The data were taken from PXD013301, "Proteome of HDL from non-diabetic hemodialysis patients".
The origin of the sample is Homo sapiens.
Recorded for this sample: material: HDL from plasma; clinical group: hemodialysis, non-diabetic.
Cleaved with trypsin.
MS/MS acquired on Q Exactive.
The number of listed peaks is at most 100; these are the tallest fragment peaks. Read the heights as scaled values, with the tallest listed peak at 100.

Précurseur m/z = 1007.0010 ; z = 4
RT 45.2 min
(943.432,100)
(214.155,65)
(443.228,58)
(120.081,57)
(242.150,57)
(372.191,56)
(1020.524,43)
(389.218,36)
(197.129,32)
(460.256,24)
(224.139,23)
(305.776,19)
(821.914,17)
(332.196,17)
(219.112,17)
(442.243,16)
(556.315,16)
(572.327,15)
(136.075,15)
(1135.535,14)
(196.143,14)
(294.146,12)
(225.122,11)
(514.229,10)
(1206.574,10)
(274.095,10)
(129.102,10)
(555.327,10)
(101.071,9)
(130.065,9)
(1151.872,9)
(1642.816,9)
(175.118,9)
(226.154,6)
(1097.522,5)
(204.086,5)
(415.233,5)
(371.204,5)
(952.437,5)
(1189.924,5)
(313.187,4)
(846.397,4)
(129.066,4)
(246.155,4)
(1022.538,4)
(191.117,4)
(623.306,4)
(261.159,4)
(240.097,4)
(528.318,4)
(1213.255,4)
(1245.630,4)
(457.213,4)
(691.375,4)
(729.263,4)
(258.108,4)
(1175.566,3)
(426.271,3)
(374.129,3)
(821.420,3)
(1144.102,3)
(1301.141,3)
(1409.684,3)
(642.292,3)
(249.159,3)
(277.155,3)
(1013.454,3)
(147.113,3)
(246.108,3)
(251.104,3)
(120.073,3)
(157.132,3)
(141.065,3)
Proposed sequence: QLFALYSGNDVTDISDDRFPKPPEIAN(+0.98)GYVEHLFR (probable, 90%)
Mods: deamidation on N27 | Monoisotopic mass: 4023.9643 Da | Precursor error: +2.6 ppm | Matched intensity: 66% | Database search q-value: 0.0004 | Protein's organism: Homo sapiens | Precursor neutral mass: 4023.975 Da | Order not shown by the fragments: Q1-L2, L5-D13, I14-K21, P22-I25, G28-E31, H32-F34
Peak labels: 101.071 a1+ | 120.081 imm(F) | 136.075 imm(Y) | 175.118 y1+ | 191.117 internal-FA-CO | 214.155 a2+ | 219.112 internal-FA | 224.139 b2-H2O+ | 225.122 b2-NH3+ | 226.154 internal-PK | 242.150 b2+ | 249.159 internal-LY-CO | 251.104 internal-YS | 261.159 internal-LF | 277.155 internal-LY | 332.196 internal-LFA | 371.204 b3-H2O+ | 372.191 b3-NH3+ | 374.129 internal-SGND | 389.218 b3+ | 442.243 b4-H2O+ | 443.228 b4-NH3+ | 460.256 b4+ | 555.327 b5-H2O+ | 556.315 b5-NH3+ | 572.327 y4+ | 821.914 y14++ | 1020.524 y8+ | 1135.535 y9+ | 1151.872 b31+++ | 1206.574 y10+ | 1301.141 y22++ | 1642.816 y14+